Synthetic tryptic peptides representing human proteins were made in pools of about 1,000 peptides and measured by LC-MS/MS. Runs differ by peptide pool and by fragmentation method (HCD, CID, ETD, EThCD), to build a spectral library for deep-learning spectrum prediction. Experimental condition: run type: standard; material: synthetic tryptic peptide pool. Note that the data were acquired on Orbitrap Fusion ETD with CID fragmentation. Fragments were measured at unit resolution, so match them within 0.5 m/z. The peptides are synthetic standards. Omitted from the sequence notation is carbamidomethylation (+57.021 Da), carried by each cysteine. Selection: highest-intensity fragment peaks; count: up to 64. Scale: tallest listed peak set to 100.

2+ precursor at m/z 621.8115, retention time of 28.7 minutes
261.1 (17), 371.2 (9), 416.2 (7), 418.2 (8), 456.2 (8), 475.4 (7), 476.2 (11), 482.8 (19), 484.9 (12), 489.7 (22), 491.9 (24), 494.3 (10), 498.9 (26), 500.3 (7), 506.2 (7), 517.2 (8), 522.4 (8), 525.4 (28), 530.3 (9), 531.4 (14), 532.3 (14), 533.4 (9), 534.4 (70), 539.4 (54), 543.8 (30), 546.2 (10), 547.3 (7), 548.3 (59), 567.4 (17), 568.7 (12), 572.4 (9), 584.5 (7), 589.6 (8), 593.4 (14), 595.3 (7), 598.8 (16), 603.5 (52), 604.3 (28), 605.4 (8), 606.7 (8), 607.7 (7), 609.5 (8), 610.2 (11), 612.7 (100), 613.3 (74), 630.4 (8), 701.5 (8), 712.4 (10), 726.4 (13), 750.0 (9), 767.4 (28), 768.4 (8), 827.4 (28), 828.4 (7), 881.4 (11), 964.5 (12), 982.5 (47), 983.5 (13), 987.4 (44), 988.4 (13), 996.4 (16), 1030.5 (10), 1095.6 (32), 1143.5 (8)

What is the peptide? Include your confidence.
- VGVCTLHGGTLE: 99%

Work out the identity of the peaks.
261.1 [y2] | 476.2 [y5] | 726.4 [y7] | 827.4 [y8] | 987.4 [y9] | 494.3 [y9^2] | 543.8 [y10^2] | 1143.5 [y11] | 572.4 [y11^2] | 416.2 [b4] | 517.2 [b5] | 630.4 [b6] | 767.4 [b7] | 881.4 [b9] | 982.5 [b10] | 491.9 [b10^2] | 1095.6 [b11] | 548.3 [b11^2] | 595.3 [y6-18] | 500.3 [b5-17] | 964.5 [b10-18] | 612.7 [prec-18^2] | 768.4 [b7 iso1] | 828.4 [y8 iso1] | 983.5 [b10 iso1] | 988.4 [y9 iso1]

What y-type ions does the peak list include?
y2, y5, y7, y8, y9, y10 and y11.

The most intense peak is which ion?
At m/z 612.7 the ion is prec-18^2, which denotes the whole peptide after loss of water.

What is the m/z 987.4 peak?
The peak at m/z 987.4 belongs to y9, i.e. the last 9 residues (CTLHGGTLE), charge 1+.

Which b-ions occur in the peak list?
b4, b5, b6, b7, b9, b10 and b11.